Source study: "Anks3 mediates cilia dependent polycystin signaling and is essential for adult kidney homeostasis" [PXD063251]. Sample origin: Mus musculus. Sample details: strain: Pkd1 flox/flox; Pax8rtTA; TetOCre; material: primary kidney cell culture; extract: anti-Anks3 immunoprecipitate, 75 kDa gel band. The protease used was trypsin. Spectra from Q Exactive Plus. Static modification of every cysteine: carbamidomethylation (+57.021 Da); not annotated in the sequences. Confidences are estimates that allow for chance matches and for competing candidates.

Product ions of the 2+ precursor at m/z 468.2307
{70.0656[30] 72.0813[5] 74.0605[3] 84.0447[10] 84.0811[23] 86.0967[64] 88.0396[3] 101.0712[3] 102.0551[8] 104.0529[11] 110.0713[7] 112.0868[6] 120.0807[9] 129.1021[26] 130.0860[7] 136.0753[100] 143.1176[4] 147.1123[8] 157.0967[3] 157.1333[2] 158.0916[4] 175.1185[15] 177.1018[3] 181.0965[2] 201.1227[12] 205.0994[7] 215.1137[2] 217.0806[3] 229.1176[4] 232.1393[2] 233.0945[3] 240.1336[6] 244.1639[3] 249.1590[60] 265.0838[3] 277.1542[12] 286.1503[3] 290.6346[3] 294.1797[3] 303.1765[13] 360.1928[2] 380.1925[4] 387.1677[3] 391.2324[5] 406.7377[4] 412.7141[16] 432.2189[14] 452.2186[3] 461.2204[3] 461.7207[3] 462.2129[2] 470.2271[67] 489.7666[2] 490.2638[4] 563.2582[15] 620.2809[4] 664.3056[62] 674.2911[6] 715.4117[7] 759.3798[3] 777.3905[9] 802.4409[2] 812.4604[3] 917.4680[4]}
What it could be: none found